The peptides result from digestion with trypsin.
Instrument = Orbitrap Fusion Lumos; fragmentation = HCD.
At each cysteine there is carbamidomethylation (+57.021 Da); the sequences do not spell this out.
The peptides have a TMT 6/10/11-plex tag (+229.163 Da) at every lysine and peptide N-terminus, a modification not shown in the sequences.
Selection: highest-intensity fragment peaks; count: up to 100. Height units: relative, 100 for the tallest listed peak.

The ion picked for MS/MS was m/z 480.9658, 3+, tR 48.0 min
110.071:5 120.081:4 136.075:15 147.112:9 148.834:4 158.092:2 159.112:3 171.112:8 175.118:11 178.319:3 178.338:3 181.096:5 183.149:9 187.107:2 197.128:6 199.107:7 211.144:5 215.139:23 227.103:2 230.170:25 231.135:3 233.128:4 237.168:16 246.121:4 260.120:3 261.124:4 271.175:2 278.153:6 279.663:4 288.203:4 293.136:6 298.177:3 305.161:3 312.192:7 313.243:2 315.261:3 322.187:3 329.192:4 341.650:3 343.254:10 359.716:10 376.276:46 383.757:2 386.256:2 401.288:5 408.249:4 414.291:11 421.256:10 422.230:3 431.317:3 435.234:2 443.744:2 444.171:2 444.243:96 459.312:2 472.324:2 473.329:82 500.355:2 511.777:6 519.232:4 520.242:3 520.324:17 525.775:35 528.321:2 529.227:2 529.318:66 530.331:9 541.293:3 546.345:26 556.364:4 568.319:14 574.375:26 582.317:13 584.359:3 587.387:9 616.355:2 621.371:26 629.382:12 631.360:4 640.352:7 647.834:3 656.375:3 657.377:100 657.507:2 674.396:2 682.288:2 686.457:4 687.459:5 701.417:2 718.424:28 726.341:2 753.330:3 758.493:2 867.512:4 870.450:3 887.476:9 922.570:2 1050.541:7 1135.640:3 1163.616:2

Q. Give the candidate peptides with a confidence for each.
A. LADQPLTPK, probability 99%

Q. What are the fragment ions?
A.
- 376.276: y1
- 473.329: y2
- 237.168: y2^2
- 574.375: y3
- 687.459: y4
- 343.254: b1
- 414.291: b2
- 529.318: b3
- 657.377: b4
- 867.512: b6
- 556.364: y3-H2O
- 383.757: y5-H2O^2
- 640.352: b4-NH3
- 315.261: a1
- 629.382: a4
- 312.192: int(PLT)
- 230.170: whole tag

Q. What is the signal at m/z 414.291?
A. The signal at m/z 414.291 is annotated b2: the first 2 residues (LA), charge 1+.

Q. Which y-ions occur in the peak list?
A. y1, y2, y3 and y4.